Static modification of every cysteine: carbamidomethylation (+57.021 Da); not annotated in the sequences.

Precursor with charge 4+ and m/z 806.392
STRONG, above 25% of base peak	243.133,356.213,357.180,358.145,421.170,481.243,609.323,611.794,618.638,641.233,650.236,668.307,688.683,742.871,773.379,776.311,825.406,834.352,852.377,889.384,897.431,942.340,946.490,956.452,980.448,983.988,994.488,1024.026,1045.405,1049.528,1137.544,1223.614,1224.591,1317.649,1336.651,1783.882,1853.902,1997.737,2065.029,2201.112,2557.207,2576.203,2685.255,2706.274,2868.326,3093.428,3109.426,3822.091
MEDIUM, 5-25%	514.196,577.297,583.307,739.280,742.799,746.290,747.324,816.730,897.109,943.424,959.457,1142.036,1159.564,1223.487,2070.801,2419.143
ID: LELYQEMDHPLAHYFISSSHNTYLTGR (fairly confident)
Modifications: none
Chemical formula: C145H212N38O44S
Theoretical neutral mass: 3221.5240 Da
Explained intensity: 26%
Backbone bonds with an ion: 10 of 26
Protein's organism: Mus musculus
Measured neutral mass: 3221.539 Da
Order taken from the database: Y4-Q5, E6-D8, A12-I16, H20-R27
Identified fragments: 2576.20 -> y22; 356.21 -> b3; 3109.43 -> y26; 421.17 -> int(YQE); 243.13 -> b2; 1024.03 -> y18-17^2; 688.68 -> y18^3; 481.24 -> y8^2; 956.45 -> y24^3; 1317.65 -> y12-18; 1853.90 -> y16; 983.99 -> y17^2; 611.79 -> y11^2; 2201.11 -> y19; 618.64 -> y16^3

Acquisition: Sampled organism(s): Mus musculus. Recorded for this sample: material: sperm from caudal epididymis; time: 8 weeks old; multiplexed genotypes: Tmem232 knockout and wild type. Proteins were proteolysed with trypsin. Measurements were performed with timsTOF Pro as the instrument. Fragment m/z values are singly charged equivalents where a charge could be assigned, and as recorded otherwise.